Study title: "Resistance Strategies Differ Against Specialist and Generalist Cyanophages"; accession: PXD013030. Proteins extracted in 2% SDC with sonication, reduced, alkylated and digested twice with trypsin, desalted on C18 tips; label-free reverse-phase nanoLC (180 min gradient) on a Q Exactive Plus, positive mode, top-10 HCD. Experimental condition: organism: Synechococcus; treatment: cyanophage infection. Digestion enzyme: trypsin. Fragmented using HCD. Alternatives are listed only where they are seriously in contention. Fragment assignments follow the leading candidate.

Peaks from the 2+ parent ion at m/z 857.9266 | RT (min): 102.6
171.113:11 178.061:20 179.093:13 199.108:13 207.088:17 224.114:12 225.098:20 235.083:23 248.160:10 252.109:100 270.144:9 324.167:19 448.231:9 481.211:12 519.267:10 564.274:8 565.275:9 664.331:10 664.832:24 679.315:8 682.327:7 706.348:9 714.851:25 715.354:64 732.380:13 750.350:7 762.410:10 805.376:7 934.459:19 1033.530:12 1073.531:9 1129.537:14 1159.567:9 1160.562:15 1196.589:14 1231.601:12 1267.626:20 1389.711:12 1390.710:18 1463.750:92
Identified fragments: 252.109 [b2], 1463.750 [y15], 1267.626 [y13], 934.459 [y10], 1196.589 [y12], 732.380 [y15²⁺], 1033.530 [y11], 224.114 [a2], 171.113 [int VA], 762.410 [y8], 519.267 [b5], 448.231 [b4], 564.274 [y6], 682.327 [b6]
Candidate: GH[Carbamidomethyl]PVAYVGDVVGTGSSR, 25%; [Carbamidomethyl]-GHPVAYVGDVVGTGSSR, 10%
Neutral mass: 1713.839 Da